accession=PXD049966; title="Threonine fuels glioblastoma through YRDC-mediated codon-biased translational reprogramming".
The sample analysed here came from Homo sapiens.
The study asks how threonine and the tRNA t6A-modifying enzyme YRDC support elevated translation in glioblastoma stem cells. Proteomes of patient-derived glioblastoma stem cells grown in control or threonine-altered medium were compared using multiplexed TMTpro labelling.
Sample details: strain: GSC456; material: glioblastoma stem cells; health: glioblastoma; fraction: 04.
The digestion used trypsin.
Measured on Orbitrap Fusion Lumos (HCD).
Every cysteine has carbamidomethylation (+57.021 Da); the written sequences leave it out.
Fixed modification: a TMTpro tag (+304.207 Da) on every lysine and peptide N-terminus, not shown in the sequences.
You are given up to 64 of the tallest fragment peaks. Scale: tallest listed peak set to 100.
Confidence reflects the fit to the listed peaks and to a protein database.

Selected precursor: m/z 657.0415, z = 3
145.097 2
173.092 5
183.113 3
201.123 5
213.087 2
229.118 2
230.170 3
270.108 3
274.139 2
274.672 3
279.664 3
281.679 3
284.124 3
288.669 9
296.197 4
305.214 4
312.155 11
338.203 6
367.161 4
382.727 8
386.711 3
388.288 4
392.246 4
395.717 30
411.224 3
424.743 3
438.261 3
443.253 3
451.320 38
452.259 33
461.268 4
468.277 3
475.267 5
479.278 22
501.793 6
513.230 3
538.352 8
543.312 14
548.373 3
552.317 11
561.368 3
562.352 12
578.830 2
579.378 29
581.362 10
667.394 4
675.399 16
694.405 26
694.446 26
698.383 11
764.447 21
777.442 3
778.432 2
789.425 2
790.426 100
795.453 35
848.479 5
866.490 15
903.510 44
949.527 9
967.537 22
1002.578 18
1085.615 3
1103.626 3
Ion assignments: y1 +K at 451.320, y2 +Q at 579.378, y3 +D at 694.405, y4 +T at 795.453, y5 +A at 866.490, y6 +T at 967.537, b1 +S at 392.246, b2 +S at 479.278, b4 +PV at 675.399, b5 +D at 790.426, b6 +L at 903.510, b7 +V at 1002.578, b8 +T at 1103.626, y2-H2O at 561.368, y2-NH3 at 562.352, y2-NH3++ at 281.679, y4-H2O at 777.442, y4-NH3 at 778.432, y5-H2O at 848.479, y5-H2O++ at 424.743, y6-H2O at 949.527, y6-H2O++ at 475.267, b2-H2O at 461.268, b8-H2O at 1085.615, internal-TA-CO at 145.097, internal-TA at 173.092, internal-VT-H2O at 183.113, internal-VT at 201.123, internal-DL at 229.118, internal-TAT at 274.139, internal-PVD at 312.155, intact tag at 305.214
Proposed peptides:
1. SSPVDLVTATDQK (prob. 99%)
Modified residues: only the fixed ones
Molecular formula: C73[13C]14H147N17[15N]4O29
Calculated mass: 1968.1025 Da
Error: +0.1 ppm
Intensity explained: 65%
Protein: Inositol monophosphatase 1 (IMPA1, P29218)
Protein positions: 37-49
Neutral mass: 1968.103 Da